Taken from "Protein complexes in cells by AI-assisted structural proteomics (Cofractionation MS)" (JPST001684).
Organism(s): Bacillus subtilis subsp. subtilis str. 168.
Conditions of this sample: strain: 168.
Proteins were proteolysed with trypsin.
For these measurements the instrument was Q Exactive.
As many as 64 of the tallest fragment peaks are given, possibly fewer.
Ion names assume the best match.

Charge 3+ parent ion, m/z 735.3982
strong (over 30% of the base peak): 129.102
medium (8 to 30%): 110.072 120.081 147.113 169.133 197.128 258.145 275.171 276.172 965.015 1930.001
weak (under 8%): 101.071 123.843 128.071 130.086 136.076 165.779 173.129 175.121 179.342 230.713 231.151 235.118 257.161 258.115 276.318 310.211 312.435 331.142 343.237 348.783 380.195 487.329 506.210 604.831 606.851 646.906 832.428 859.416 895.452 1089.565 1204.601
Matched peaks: -
Possible identities: not identified